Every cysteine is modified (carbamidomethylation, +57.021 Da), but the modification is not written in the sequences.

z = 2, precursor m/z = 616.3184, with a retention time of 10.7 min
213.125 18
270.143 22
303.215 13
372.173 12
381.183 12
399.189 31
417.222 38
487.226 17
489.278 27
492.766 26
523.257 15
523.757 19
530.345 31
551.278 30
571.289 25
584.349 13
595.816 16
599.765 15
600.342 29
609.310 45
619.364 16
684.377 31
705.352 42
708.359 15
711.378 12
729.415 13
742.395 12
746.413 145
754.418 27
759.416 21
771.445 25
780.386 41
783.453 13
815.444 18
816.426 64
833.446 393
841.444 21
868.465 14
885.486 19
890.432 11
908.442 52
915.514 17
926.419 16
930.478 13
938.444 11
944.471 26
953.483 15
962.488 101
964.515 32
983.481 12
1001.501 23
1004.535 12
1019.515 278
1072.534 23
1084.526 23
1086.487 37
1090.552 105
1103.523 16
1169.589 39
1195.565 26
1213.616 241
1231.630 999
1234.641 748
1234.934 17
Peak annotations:
ion	m/z
y2+	303.215
y4+	530.345
y6+	746.413
y7+	833.446
y7++	417.222
y8+	962.488
y9+	1019.515
y10+	1090.552
b2+	213.125
b3+	270.143
b4+	399.189
y5-NH3+	600.342
y7-H2O+	815.444
y7-NH3+	816.426
y8-H2O+	944.471
y9-H2O+	1001.501
y10-H2O+	1072.534
b4-H2O+	381.183
p+	1231.630
Possible identities:
1. [Formyl]-LAGESESNLRK: 0.85
2. anything else: 0.15
PTMs: formylation on the N-terminus; Theoretical neutral mass: 1230.6204 Da; Precursor error: +1.5 ppm; Share of listed intensity explained: 55%; Cleavages seen: 7 of 10; Taxon: Mus musculus; Measured neutral mass: 1230.622 Da; Residues the ladder does not order: E6-S7, N8-L9, R10-K11

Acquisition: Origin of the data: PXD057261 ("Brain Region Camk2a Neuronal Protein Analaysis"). This one is from Mus musculus. Experimental condition: extract: BONCAT-labelled protein enrichment (DBCO beads). Proteins were subjected to digestion with trypsin. Acquisition instrument: timsTOF Pro.